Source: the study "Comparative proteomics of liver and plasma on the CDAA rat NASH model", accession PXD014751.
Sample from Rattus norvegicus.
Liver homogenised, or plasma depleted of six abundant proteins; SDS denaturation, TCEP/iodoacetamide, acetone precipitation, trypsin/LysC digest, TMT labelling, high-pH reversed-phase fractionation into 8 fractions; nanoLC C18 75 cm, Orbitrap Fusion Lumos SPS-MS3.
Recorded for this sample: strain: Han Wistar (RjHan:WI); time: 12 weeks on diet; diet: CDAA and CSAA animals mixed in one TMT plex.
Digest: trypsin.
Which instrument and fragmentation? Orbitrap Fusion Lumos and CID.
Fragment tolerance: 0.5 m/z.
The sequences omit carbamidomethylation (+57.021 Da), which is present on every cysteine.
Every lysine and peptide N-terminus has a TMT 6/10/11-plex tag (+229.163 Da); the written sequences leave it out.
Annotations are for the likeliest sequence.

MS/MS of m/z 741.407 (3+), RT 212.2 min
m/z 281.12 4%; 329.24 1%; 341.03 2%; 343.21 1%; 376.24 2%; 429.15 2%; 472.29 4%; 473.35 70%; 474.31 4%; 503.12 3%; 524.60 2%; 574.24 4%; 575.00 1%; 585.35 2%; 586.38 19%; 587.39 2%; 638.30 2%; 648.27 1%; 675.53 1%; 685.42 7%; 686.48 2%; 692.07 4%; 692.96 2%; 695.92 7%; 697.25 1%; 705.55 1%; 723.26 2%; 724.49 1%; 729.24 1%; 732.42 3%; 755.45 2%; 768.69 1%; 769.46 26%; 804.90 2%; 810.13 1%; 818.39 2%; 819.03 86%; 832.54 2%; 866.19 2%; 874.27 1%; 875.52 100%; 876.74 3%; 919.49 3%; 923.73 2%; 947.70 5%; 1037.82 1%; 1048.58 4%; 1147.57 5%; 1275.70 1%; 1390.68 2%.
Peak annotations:
b13^2	875.52
b12^2	819.03
y2	473.35
b11^2	769.46
y3	586.38
b10^2	695.92
y4	685.42
y6	947.70
b8	1147.57
b7	1048.58
b8^2	574.24
b6	919.49
b9^2	638.30
y3 iso1	587.39
y1	376.24
y4 iso1	686.48
y5	832.54
b10	1390.68
Best candidate: ITSCDIEVQDFVIPK (confidence 99%)
Modifications: only the fixed ones | Calculated monoisotopic mass: 2221.2070 Da | Cleavages seen: 9 of 14 | Measured neutral mass: 2221.199 Da